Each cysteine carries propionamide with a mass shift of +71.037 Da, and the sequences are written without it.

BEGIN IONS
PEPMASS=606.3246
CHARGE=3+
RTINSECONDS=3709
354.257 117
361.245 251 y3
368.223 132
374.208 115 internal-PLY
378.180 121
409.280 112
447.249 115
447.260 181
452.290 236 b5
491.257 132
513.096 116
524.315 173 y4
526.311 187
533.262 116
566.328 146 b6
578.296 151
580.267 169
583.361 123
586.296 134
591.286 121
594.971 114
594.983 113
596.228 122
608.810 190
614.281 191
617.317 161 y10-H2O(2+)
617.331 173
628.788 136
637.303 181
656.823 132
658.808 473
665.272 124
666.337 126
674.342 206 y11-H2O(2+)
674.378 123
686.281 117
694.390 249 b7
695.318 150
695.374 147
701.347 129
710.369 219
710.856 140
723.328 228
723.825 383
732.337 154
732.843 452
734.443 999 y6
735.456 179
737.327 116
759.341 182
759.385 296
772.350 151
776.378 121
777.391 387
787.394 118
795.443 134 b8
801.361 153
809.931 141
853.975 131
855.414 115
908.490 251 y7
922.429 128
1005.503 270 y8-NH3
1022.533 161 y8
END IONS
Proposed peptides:
* AIT[Dehydrated]IANQTNCPLYITK, probability 0.60
* AITIANQT[Dehydrated]NCPLYITK, probability 0.20
Protein match: Dihydropyrimidinase-related protein 2 (DPYSL2, Q16555) | Precursor neutral mass: 1815.952 Da

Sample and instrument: Species sampled: Homo sapiens. Recorded for this sample: material: cerebral cortex; clinical group: Alzheimer disease; extract: sarkosyl-insoluble fraction. For digestion, trypsin was used. Instrument | timsTOF Pro.